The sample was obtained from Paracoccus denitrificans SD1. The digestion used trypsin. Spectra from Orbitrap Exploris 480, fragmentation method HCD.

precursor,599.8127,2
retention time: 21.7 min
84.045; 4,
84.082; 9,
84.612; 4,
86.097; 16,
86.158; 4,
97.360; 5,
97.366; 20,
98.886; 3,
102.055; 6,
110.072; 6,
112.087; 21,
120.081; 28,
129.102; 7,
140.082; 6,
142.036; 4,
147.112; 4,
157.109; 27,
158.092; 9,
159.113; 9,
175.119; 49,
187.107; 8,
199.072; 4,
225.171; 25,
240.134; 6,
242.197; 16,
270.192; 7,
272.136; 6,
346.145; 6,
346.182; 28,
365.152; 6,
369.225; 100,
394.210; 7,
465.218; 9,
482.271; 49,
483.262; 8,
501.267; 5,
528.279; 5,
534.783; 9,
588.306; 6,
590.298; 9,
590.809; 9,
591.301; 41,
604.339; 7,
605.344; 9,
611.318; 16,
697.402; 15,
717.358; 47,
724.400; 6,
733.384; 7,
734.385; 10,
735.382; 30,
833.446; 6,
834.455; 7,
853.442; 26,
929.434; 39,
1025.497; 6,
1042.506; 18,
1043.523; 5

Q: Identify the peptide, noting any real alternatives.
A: RIPDEIEGNR
Posterior probability: 0.99

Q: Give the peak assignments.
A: 84.05 -> imm(E-H2O), 86.10 -> imm(L/I), 102.06 -> imm(E), 112.09 -> imm(R-NH3), 157.11 -> y1-H2O, 158.09 -> y1-NH3, 175.12 -> y1, 242.20 -> a2, 270.19 -> b2, 272.14 -> y2-NH3, 346.18 -> y3, 465.22 -> y8++, 482.27 -> b4, 588.31 -> y5, 590.81 -> p-H2O++, 591.30 -> p-NH3++, 611.32 -> b5, 717.36 -> y6, 724.40 -> b6, 853.44 -> b7, 929.43 -> y8, 1025.50 -> y9-NH3, 1042.51 -> y9

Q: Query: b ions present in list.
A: b2, b4, b5, b6 and b7.

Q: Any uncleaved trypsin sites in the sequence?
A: missed=1; after R1.